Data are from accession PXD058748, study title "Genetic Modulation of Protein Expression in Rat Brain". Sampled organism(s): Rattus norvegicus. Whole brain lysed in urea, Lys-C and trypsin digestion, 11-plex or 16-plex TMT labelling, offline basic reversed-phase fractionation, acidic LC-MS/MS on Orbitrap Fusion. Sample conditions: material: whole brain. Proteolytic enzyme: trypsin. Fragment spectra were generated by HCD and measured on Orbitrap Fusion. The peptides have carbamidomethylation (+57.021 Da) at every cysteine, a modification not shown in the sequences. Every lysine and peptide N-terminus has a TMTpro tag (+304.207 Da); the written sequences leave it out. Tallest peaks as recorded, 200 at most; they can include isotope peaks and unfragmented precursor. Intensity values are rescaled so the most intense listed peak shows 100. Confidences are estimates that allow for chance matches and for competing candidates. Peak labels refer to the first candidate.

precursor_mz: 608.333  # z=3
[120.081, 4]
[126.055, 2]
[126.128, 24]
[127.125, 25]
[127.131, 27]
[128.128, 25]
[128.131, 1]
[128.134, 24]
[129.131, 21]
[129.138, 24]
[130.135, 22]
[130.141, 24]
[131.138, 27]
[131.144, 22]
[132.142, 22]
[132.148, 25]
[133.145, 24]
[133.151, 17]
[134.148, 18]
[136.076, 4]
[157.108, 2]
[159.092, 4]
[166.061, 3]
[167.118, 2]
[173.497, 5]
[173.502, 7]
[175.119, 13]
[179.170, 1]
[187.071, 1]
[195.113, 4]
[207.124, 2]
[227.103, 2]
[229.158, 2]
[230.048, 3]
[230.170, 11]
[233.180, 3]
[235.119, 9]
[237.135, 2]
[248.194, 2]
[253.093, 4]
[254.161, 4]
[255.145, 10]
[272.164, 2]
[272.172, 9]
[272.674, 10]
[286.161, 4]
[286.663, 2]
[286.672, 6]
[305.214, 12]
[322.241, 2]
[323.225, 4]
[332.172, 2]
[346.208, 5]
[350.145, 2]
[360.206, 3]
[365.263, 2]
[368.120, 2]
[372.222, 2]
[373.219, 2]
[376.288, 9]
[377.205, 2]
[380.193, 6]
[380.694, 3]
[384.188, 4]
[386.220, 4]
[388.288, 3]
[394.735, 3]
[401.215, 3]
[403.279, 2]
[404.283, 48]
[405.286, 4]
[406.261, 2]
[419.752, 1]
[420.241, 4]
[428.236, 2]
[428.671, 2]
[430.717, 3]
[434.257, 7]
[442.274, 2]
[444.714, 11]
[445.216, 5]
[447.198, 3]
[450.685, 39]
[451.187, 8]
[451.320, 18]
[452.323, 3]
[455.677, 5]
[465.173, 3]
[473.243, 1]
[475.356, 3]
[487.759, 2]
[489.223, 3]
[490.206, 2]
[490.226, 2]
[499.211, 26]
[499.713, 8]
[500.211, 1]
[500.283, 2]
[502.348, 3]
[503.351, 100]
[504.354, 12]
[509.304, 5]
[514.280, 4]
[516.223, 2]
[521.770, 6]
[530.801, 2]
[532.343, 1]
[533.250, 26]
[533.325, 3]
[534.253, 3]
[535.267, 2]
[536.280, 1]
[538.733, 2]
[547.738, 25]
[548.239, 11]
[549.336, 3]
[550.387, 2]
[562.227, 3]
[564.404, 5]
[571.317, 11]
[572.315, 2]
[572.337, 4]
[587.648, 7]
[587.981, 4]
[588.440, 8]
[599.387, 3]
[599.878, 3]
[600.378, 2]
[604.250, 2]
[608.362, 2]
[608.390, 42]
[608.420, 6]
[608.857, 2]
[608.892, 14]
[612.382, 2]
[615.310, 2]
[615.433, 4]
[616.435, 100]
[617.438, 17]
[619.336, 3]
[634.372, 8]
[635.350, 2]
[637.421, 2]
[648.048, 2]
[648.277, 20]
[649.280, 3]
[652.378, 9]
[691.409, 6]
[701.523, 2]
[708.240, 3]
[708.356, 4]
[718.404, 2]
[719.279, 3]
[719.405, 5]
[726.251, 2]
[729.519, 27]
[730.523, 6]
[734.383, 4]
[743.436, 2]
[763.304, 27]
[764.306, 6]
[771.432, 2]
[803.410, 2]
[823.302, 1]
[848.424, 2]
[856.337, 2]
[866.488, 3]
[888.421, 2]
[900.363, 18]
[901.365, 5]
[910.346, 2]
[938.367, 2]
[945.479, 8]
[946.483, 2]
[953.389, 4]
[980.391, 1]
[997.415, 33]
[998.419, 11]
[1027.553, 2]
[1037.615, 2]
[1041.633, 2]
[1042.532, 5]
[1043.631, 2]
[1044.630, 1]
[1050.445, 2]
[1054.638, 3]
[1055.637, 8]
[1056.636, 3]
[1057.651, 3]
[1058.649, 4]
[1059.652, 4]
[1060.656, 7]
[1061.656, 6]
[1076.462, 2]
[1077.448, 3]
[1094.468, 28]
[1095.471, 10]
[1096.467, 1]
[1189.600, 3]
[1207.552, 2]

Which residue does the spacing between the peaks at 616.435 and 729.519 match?
The residue matching the gap of 113.084 is leucine or isoleucine (L/I), residue mass 113.084.

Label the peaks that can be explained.
y1 +R at 175.119 | y2 +P at 272.172 | y3 +T at 373.219 | y4 +C at 533.250 | y5 +D at 648.277 | y6 +D at 763.304 | y7 +H at 900.363 | y7++ at 450.685 | y8 +P at 997.415 | y8++ at 499.211 | y9 +P at 1094.468 | y9++ at 547.738 | y10 +I at 1207.552 | b1 +V at 404.283 | b2 +V at 503.351 | b3 +I at 616.435 | b4 +I at 729.519 | y1-H2O at 157.108 | y2-H2O at 254.161 | y2-NH3 at 255.145 | y4-NH3 at 516.223 | y8-NH3 at 980.391 | y8-H2O++ at 490.206 | y9-H2O at 1076.462 | y9-NH3 at 1077.448 | y9-H2O++ at 538.733 | a1 at 376.288 | a2 at 475.356 | a3 at 588.440 | a4 at 701.523 | internal-PP-CO at 167.118 | internal-PP at 195.113 | internal-PH-CO at 207.124 | internal-PH at 235.119 | internal-HD at 253.093 | internal-PPH at 332.172 | internal-PHD at 350.145 | internal-HDD at 368.120 | internal-PPHD at 447.198 | internal-PHDD at 465.173 | internal-PPHDD at 562.227 | internal-PHDDCT at 726.251 | cleaved tag at 305.214 | reporter at 126.128 | reporter at 127.125 | reporter at 127.131 | reporter at 128.128 | reporter at 128.131 | reporter at 128.134 | reporter at 129.131 | reporter at 129.138 | reporter at 130.135 | reporter at 130.141 | reporter at 131.138 | reporter at 131.144 | reporter at 132.142 | reporter at 132.148 | reporter at 133.145 | reporter at 133.151 | reporter at 134.148 | b1 isotope at 405.286 | y7++ isotope at 451.187 | y8++ isotope at 499.713 | y8++ 2nd isotope at 500.211 | b2 isotope at 504.354 | y4 isotope at 534.253 | y9++ isotope at 548.239 | b3 isotope at 617.438 | y5 isotope at 649.280 | b4 isotope at 730.523 | y6 isotope at 764.306 | y7 isotope at 901.365 | y8 isotope at 998.419 | y9 isotope at 1095.471 | y9 2nd isotope at 1096.467

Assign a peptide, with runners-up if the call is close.
1. VVIIPPHDDCTPR	99%

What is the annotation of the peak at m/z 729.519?
What appears at m/z 729.519 is b4, namely the first 4 residues (VVII), charge 1+.

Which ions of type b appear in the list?
b1, b2, b3 and b4.

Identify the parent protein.
Signal-induced proliferation-associated 1-like protein 1 (Sipa1l1, O35412), residues 1061 to 1073; the same sequence is also encoded elsewhere (other genes: 1).

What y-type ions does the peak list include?
y1, y2, y3, y4, y5, y6, y7, y8, y9 and y10.